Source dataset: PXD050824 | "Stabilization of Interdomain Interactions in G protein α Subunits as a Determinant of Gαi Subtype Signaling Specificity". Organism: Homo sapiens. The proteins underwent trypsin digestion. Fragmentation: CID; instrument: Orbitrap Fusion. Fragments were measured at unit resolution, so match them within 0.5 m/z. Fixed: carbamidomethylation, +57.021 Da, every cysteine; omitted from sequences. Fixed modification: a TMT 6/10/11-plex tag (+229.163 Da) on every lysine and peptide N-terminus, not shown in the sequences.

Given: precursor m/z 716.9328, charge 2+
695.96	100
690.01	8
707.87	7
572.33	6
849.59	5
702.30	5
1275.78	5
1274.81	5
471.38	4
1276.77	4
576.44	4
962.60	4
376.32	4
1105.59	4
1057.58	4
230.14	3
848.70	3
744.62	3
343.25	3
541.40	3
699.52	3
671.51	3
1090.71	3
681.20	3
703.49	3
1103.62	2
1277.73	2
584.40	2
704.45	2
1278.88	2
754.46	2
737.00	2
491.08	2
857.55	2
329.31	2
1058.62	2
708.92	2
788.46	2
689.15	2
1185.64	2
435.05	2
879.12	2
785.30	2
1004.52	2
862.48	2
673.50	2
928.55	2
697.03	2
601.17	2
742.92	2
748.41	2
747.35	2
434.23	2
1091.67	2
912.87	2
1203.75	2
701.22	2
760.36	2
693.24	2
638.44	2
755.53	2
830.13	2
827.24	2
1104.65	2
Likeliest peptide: LQLCLAEK [very likely]
PTMs: only the fixed ones
Calculated mass: 1431.8525 Da
Share of listed intensity explained: 16%
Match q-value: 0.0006
Protein: Tax1-binding protein 1 (TAX1BP1, Q86VP1)
Protein positions: 325-332
Protein's organism: Homo sapiens
Observed mass: 1431.851 Da
Residues the ladder does not order: A6-E7
Explained peaks: y1 376.32, y3 576.44, y5 849.59, y6 962.60, y7 1090.71, b1 343.25, b2 471.38, b3 584.40, b4 744.62, b5 857.55, b7 1057.58, y4-H2O 671.51, b7 isotope 1058.62, y7 isotope 1091.67